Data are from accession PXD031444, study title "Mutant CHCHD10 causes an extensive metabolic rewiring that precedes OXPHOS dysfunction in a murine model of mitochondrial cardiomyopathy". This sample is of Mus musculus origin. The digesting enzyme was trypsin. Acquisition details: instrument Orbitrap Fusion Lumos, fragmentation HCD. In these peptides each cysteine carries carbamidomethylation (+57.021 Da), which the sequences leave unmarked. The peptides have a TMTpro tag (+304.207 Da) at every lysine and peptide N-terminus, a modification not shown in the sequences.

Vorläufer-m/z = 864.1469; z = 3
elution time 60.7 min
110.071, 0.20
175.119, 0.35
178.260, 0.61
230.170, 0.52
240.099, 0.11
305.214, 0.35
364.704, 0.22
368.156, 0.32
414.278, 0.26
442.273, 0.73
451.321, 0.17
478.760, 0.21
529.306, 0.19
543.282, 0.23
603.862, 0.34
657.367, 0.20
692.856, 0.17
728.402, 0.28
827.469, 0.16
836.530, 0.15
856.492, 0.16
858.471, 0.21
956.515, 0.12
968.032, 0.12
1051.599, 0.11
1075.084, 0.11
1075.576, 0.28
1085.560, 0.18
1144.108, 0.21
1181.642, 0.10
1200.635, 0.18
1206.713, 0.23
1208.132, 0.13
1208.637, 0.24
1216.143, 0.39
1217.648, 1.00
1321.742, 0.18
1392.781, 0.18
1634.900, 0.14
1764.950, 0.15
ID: HSQAVEELADQLEQTKR, 0.99
Chemical formula: C98[13C]14H186N28[15N]4O37 | Matched intensity: 56% | Protein: Myosin-9 (Myh9, Q8VDD5) | Position in protein: 1194-1210 | Organism: Mus musculus | Residues the ladder does not order: Q11-E13, Q14-K16
Assigned peaks: 110.071 (Imm-H), 175.119 (y1), 305.214 (whole tag), 364.704 (b4++), 414.278 (a1), 442.273 (b1), 478.760 (b6++), 529.306 (b2), 543.282 (b7++), 603.862 (y7++), 657.367 (b3), 692.856 (b10++), 728.402 (b4), 827.469 (b5), 836.530 (y4), 858.471 (p-NH3+++), 956.515 (b6), 1075.084 (y16++), 1075.576 (y16++ M+1), 1085.560 (b7), 1206.713 (y7), 1321.742 (y8), 1392.781 (y9), 1634.900 (y11)